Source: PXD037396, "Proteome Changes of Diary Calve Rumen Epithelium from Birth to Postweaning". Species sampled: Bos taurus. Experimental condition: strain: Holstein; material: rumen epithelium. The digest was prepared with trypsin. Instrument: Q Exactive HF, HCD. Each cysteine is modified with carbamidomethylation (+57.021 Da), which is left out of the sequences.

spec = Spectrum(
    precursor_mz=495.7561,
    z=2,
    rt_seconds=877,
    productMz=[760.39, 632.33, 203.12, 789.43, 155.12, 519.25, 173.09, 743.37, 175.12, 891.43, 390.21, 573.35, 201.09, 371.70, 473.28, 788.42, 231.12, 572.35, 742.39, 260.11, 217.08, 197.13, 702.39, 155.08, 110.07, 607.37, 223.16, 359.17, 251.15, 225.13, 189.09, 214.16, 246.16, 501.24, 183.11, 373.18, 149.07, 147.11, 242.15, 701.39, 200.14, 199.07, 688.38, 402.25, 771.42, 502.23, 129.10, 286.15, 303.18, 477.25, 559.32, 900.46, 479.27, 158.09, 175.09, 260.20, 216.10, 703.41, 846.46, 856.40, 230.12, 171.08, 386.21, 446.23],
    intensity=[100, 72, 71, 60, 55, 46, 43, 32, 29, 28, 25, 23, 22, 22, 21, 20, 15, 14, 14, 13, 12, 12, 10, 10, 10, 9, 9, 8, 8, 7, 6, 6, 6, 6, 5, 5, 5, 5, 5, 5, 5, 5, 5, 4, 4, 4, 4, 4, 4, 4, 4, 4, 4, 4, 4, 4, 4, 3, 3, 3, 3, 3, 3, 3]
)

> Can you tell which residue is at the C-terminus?
Arginine, symbol R.

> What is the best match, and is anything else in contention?
VMQLESQR (99%)

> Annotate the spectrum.
- 760.39: y6
- 632.33: y5
- 203.12: a2
- 519.25: y4
- 743.37: y6-NH3
- 175.12: y1
- 891.43: y7
- 390.21: y3
- 371.70: y6-H2O++
- 231.12: b2
- 742.39: y6-H2O
- 260.11: MQ internal
- 217.08: ES internal
- 359.17: b3
- 189.09: ES-CO internal
- 501.24: y4-H2O
- 373.18: y3-NH3
- 199.07: ES-H2O internal
- 502.23: MQLE internal
- 286.15: y2-NH3
- 303.18: y2
- 158.09: y1-NH3
- 216.10: SQ internal

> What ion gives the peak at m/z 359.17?
For m/z 359.17, the assignment is b3: the first 3 residues (VMQ), charge 1+.

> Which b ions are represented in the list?
b2 and b3.

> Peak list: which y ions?
y1, y2, y3, y4, y5, y6 and y7.